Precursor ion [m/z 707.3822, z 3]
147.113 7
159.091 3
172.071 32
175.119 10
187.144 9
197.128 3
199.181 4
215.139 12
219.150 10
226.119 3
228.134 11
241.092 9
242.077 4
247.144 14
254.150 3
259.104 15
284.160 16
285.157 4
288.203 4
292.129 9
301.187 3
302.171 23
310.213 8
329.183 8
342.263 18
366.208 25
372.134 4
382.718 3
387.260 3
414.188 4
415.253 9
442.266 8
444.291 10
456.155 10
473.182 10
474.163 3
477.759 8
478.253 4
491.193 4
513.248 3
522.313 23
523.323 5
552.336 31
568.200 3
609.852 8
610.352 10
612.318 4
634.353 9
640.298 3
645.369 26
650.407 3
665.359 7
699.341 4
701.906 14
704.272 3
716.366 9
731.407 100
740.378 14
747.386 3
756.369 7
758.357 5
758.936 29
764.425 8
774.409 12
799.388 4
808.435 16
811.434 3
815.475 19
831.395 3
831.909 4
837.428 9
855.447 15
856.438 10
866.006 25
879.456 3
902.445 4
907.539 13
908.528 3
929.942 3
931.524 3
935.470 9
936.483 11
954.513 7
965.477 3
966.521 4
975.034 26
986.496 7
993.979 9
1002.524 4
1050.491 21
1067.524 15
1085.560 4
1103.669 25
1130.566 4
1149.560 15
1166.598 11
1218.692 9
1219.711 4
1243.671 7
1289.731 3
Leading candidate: [+43.0058]-QSMTLNLADPVGSLKPHLR
Estimated confidence: confident, 99%
Not ruled out: none
Mods: carbamylation on the N-terminus
Elemental formula: C91H154N28O28S
Calculated monoisotopic mass: 2119.1208 Da
Precursor error: +1.9 ppm
Matched intensity: 38%
Bonds covered: 14 of 18
Protein: Transcription factor Jun (JUN, P05412)
Order taken from the database: P10-V11, G12-L14, P16-H17
Peak assignments: b1 at 172.071 | y1 at 175.119 | b2-H2O at 241.092 | b2-NH3 at 242.077 | int PVG at 254.150 | b2 at 259.104 | y2 at 288.203 | int TLN at 329.183 | b3-H2O at 372.134 | int TLNL at 442.266 | b4-H2O at 473.182 | b4-NH3 at 474.163 | b4 at 491.193 | y4 at 522.313 | y10^2 at 552.336 | y11^2 at 609.852 | y11^2 13C at 610.352 | y12^2 at 645.369 | y5 at 650.407 | y13^2 at 701.906 | y14^2 at 758.936 | y15^2 at 815.475 | b7 at 831.395 | y16^2 at 866.006 | b8 at 902.445 | y8 at 907.539 | y17^2 at 931.524 | y18-NH3^2 at 966.521 | y18^2 at 975.034 | y10 at 1103.669 | y11 at 1218.692 | y12 at 1289.731

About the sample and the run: Species: Homo sapiens. Sample details: strain: U2OS; treatment: hydroxyurea; time: 24 h; extract: His10-SUMO-2 conjugate purification (denaturing). Digestion: trypsin. The experiment used HCD for fragmentation.